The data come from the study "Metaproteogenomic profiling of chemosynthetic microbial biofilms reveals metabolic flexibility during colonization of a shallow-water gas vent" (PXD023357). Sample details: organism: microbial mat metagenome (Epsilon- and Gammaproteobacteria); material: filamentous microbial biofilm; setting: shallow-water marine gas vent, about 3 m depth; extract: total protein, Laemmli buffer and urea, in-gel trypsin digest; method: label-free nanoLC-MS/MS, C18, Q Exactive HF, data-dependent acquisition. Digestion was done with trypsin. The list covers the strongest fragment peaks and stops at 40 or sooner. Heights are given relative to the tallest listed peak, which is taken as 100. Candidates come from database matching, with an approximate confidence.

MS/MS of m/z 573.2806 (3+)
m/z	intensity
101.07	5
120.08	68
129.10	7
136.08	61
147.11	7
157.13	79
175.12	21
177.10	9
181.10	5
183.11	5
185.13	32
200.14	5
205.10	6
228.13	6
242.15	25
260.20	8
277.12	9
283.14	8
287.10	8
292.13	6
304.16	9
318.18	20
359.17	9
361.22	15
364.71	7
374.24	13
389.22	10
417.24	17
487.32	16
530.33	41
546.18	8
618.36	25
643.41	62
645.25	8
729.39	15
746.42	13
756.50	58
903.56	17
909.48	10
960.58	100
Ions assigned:
y1 +K	147.11
y2 +L	260.20
y3 +N	374.24
y4 +L	487.32
y5 +M	618.36
y6 +Q	746.42
y7 +Y	909.48
b3 +DGN	287.10
y1-H2O	129.10
y6-NH3	729.39
b5-NH3	546.18
b6-NH3	645.25
int. MLN	359.17
imm. Q	101.07
imm. F	120.08
imm. Y	136.08
First choice: DGNFEVFYQMLNLK
Reliability: 0.99
PTMs: none; Monoisotopic mass: 1716.8181 Da; Precursor error: +1.1 ppm; Matched intensity: 33%; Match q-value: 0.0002; Residues whose order the peaks leave open: D1-N3, F4-F7
Likely co-fragmented peptide: ALGFLLILER (2+, m/z 572.86): y1 175.12, b2 185.13, b3 242.15, y2 304.16, b4 389.22, y3 417.24, y4 530.33, y5 643.41, y6 756.50, y7 903.56, y8 960.58